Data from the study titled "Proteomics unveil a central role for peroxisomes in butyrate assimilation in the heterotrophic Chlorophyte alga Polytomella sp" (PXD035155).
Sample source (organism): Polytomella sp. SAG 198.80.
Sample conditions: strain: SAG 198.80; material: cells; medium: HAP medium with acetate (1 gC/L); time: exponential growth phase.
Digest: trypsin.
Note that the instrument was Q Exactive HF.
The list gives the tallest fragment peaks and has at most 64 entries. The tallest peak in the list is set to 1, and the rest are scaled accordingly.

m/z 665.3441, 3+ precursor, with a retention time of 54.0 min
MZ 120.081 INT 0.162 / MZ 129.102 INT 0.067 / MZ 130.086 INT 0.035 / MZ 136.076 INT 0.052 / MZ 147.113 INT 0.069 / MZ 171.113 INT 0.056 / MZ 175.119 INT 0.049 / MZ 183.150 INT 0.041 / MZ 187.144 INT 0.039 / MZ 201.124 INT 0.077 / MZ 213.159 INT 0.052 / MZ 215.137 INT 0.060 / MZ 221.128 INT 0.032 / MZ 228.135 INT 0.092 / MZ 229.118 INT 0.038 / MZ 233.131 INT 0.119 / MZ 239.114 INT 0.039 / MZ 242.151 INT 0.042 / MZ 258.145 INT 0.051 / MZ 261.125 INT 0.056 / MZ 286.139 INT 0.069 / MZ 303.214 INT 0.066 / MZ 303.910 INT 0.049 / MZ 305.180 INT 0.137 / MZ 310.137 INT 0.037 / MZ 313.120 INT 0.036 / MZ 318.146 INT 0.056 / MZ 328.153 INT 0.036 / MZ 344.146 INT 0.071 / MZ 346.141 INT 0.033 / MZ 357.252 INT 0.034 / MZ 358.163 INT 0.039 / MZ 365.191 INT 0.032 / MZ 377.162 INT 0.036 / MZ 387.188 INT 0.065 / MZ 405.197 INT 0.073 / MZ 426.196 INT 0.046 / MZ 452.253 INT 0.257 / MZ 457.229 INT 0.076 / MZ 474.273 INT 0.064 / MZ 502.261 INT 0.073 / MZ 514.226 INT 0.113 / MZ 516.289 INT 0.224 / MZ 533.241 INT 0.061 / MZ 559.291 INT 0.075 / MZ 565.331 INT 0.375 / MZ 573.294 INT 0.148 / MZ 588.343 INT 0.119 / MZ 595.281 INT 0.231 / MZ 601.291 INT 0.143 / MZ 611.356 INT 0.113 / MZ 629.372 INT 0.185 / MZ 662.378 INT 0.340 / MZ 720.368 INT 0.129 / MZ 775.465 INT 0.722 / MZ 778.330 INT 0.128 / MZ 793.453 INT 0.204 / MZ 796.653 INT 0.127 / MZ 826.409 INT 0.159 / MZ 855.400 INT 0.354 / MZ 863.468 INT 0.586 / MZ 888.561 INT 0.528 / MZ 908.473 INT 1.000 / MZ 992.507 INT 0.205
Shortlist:
  M[Oxidation]IGLAGSPTELDEVLFSAK (confident, 99%)
Modifications: oxidation on M1
Molecular formula: C88H144N20O30S
Precursor error: +1.3 ppm
Backbone bonds with an ion: 10 of 18
Protein: Uncharacterized protein (PPAR00522_LOCUS17100, A0A7S0YMV7)
Order not fixed by the main ion series: M1-I2, L4-A5, S7-L11, E13-V14, S17-A18
Assigned peaks: 908.473 is y(8), 565.331 is y(5), 452.253 is y(4), 793.453 is y(7), 120.081 is F immonium, 826.409 is b(9)-H2O, 305.180 is y(3), 233.131 is a(2), 201.124 is y(2)-NH3, 457.229 is internal LDEV, 559.291 is b(6), 502.261 is b(5), 344.146 is internal DEV, 286.139 is internal SPT, 147.113 is y(1), 129.102 is y(1)-H2O, 474.273 is a(5), 261.125 is b(2), 318.146 is b(3), 242.151 is internal GLA, 358.163 is internal ELD, 130.086 is y(1)-NH3
Probably mixed in: THNLEPYFESFINNLR [z=3] - 175.119 is y(1), 239.114 is b(2), 516.289 is y(4), 595.281 is b(5), 629.372 is y(5), 855.400 is b(7), 863.468 is y(7), 992.507 is y(8)